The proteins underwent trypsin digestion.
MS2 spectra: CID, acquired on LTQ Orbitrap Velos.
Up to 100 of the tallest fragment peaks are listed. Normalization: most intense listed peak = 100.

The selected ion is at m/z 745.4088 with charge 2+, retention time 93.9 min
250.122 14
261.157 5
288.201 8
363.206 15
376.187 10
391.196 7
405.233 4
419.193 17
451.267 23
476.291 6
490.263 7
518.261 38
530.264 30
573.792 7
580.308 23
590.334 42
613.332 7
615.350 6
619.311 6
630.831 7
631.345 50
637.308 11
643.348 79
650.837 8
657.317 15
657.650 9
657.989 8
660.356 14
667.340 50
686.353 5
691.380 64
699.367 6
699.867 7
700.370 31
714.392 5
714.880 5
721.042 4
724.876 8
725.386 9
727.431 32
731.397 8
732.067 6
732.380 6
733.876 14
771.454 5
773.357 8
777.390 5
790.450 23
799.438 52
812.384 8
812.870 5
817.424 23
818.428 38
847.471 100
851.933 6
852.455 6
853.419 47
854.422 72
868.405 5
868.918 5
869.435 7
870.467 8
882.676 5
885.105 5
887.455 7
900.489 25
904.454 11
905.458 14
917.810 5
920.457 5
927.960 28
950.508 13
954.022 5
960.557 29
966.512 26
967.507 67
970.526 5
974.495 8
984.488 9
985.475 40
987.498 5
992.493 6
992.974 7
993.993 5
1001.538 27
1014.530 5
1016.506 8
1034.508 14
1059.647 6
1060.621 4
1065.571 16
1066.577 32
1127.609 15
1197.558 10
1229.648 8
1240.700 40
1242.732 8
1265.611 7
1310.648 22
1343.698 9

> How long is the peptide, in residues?
14 residues long.

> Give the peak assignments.
mz,ion
250.122,y2 +CK
363.206,y3 +L
476.291,y4 +I
590.334,y5 +N
691.380,y6 +T
790.450,y7 +V
847.471,y8 +G
960.557,y9 +L
660.356,y12^2 +MEV
530.264,b5
643.348,b6 +L
700.370,b7 +G
799.438,b8 +V
900.489,b9 +T
1014.530,b10 +N
1127.609,b11 +I
1240.700,b12 +L
1343.698,b13 +C
615.350,a6

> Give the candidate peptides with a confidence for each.
AVMEVLGVTNILCK (very strong, 99%)

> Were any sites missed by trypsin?
No missed sites.

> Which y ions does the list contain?
y2, y3, y4, y5, y6, y7, y8, y9 and y12.

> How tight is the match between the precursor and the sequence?
Referenced to the computed m/z of 745.4095, the error is -0.9 ppm.

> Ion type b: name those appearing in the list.
b5, b6, b7, b8, b9, b10, b11, b12 and b13.